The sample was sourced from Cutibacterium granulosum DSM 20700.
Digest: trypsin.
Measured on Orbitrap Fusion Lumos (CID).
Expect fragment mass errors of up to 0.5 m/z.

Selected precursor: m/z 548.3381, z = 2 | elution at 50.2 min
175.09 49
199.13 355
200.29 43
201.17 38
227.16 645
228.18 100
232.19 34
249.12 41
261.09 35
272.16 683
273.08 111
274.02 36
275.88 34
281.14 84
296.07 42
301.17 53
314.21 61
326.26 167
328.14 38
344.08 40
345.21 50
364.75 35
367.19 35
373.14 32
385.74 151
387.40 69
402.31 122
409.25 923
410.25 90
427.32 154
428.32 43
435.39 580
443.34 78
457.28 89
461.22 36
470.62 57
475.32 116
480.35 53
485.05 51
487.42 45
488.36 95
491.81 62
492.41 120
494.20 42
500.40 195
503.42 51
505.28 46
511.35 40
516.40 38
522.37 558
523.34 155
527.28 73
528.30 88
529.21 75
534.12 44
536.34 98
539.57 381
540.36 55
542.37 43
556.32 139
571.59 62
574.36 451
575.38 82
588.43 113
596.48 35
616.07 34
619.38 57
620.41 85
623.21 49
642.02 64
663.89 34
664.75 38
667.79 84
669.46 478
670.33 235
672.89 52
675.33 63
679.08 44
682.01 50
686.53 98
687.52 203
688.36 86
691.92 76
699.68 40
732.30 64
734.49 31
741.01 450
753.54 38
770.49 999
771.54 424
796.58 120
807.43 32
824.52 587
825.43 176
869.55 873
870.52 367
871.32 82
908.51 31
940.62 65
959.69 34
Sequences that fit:
1. ILVTFLHPR	0.99
Calculated mass: 1094.6600 Da
Mass error: +1.5 ppm
Intensity explained: 69%
Backbone bonds with an ion: 7 of 8
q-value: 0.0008
Observed mass: 1094.662 Da
Specificity: one end was not made by the enzyme
Fragment matches:
770.49 y6
409.25 y3
869.55 y7
272.16 y2
227.16 b2
824.52 b7
435.39 y7^2
522.37 y4
669.46 y5
574.36 b5
771.54 y6 M+1
539.57 precursor-18^2
870.52 y7 M+1
199.13 a2
670.33 y5 M+1
687.52 b6
825.43 b7 M+1
326.26 b3
523.34 y4 M+1
427.32 b4
385.74 y6^2
556.32 b5-18
796.58 a7
410.25 y3 M+1
688.36 b6 M+1
575.38 b5 M+1
175.09 y1
505.28 y4-17
428.32 b4 M+1